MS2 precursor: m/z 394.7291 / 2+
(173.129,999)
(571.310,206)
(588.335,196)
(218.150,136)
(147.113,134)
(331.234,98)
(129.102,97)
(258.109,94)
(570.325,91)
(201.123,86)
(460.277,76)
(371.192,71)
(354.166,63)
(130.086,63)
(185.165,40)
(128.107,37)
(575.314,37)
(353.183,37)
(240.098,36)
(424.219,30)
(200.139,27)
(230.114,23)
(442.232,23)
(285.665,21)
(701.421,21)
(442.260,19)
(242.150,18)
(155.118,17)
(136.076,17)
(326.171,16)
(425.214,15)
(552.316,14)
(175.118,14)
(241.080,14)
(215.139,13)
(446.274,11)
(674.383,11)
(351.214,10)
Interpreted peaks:
y1: 147.113
y2: 218.150
y3: 331.234
y4: 460.277
y5: 588.335
y6: 701.421
y6²⁺: 351.214
b2: 201.123
b5: 571.310
y1-H2O: 129.102
y1-NH3: 130.086
y2-H2O: 200.139
y5-H2O: 570.325
y5-H2O²⁺: 285.665
a2: 173.129
int QE-CO: 230.114
int QE-H2O: 240.098
int LQ: 242.150
int QE: 258.109
int LQE-H2O: 353.183
int LQE: 371.192
int QELA: 442.232
Best candidate: SLQELAK (almost certain)
Modifications: none
Molecular formula: C34H61N9O12
Theoretical neutral mass: 787.4440 Da
Bonds covered: 6 of 6
Species: Homo sapiens
Residues whose order the peaks leave open: none

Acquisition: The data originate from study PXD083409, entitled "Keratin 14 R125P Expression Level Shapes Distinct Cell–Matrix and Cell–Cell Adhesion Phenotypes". In terms of species, the sample is from Homo sapiens. Conditions of this sample: material: integrin adhesion complexes from keratinocytes; time: 72 h culture; extract: DTBP-crosslinked integrin adhesion complex isolation, in-gel trypsin digestion. Enzyme: trypsin. MS/MS acquired on Q Exactive HF.